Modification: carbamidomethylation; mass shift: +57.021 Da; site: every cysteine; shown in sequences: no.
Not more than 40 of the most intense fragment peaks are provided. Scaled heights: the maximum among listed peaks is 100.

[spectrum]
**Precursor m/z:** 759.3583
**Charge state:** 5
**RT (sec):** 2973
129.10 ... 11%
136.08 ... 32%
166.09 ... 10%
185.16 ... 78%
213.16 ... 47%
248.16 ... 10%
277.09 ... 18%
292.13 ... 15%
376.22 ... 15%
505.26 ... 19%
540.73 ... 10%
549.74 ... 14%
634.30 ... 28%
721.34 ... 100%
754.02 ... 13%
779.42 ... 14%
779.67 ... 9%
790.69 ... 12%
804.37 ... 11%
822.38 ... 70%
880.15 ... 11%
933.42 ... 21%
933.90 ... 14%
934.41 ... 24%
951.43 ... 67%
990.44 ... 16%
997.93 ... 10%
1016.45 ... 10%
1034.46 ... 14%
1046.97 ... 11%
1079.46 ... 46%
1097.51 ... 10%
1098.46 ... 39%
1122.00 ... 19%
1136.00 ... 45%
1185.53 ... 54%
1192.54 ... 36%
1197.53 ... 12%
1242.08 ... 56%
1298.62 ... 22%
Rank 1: VLYQSNATHDEDEFIVQHDQILVM(ox)ETSEEQTK (confidence 0.90)
Modifications: oxidation on M24
Elemental formula: C162H250N42O61S
Precursor error: +2.1 ppm
Bonds covered: 12 of 31
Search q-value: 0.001
Protein's organism: Saccharomyces cerevisiae
Observed mass: 3791.755 Da
Peak annotations: y2 at 248.16, y4 at 505.26, y5 at 634.30, y6 at 721.34, y7 at 822.38, y8 at 951.43, y9 at 1098.46, y9++ at 549.74, y10 at 1197.53, b2 at 213.16, b3 at 376.22, b20++ at 1185.53, b20+++ at 790.69, b21++ at 1242.08, b22++ at 1298.62, y1-H2O at 129.10, y7-H2O at 804.37, y8-H2O at 933.42, y8-NH3 at 934.41, y9-CH4SO at 1034.46, y9-H2O++ at 540.73, a2 at 185.16, int(M(ox)E) at 277.09, int(YQ) at 292.13, Y immonium at 136.08

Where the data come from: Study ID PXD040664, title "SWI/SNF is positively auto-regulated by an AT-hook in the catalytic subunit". The sample originates from Saccharomyces cerevisiae. Sample conditions: material: purified SWI/SNF complex bound to nucleosomes; treatment: BS3 crosslinking; dose: 115 uM BS3; time: 2 h crosslinking. Digestion was done with trypsin. The instrument was LTQ Orbitrap Elite, and the fragmentation method was HCD.